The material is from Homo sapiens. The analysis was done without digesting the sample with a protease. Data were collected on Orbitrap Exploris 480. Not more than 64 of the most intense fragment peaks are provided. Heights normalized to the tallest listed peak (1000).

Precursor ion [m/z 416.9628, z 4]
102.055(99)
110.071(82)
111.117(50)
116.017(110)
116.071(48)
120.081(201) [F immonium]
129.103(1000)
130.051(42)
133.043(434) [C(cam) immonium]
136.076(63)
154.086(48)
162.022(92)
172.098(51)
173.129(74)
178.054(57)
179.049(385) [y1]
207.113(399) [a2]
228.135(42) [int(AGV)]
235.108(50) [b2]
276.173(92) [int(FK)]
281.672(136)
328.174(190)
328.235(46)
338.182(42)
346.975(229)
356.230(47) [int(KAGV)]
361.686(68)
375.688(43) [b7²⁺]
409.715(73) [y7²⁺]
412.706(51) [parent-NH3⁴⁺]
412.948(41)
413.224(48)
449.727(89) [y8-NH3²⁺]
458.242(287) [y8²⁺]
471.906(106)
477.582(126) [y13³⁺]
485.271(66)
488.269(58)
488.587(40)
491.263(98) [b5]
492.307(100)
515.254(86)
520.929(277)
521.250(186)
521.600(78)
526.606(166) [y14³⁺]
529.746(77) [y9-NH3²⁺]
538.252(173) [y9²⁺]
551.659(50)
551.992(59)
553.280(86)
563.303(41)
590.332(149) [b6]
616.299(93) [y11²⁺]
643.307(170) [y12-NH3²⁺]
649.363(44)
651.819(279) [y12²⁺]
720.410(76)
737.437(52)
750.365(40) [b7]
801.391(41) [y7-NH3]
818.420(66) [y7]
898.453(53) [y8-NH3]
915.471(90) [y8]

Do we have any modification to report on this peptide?
Yes. What should be reported: carbamidomethylation on C7 and carbamidomethylation on C15.

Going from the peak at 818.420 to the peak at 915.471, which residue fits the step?
Spacing 97.051 -> proline (P), residue mass 97.053.

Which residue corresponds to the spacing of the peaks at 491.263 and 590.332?
They sit 99.069 apart, and that matches valine (V) (residue mass 99.068).

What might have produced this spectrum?
SFKAGVC(+57.02)PPKKSAQC(+57.02), confident, 99%

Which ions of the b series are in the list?
b2, b5, b6 and b7.

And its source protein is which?
Antileukoproteinase (SLPI, P03973), residues 29 to 43.